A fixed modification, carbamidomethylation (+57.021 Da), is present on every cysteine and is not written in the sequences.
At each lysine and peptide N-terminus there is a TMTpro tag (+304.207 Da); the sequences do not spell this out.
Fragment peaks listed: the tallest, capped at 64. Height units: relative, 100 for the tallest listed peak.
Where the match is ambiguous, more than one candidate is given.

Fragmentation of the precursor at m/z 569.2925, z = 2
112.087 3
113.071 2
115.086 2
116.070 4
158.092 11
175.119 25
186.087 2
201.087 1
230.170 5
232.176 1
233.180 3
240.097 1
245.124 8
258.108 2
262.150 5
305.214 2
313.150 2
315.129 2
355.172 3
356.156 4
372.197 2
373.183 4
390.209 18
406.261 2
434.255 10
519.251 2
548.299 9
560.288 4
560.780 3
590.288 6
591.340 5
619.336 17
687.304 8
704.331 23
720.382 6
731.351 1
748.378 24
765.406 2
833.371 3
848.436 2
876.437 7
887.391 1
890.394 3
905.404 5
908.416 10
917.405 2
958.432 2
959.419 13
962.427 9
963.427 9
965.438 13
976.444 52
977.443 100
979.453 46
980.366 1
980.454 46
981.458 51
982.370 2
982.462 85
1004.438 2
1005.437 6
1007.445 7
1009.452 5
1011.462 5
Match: ENAEQSR, 0.99
Monoisotopic mass: 1136.5747 Da
Precursor error: -3.7 ppm
Matched intensity: 29%
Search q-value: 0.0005
Taxon: Homo sapiens
Order not shown by the fragments: none
Assignments:
immonium R-NH3 112.087
y1-NH3 158.092
y1 175.119
y2-NH3 245.124
y2 262.150
tag ion 305.214
internal NAE 315.129
y3-H2O 372.197
y3-NH3 373.183
y3 390.209
a1 406.261
b1 434.255
y4 519.251
b2 548.299
parent-H2O^2+ 560.288
parent-NH3^2+ 560.780
y5 590.288
a3 591.340
b3 619.336
y6-NH3 687.304
y6 704.331
a4 720.382
b4-NH3 731.351
b4 748.378
a5 848.436
b5 876.437

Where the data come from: The biological material was derived from Homo sapiens. Digestion was done with trypsin. Which instrument and fragmentation? Orbitrap Exploris 480 and HCD.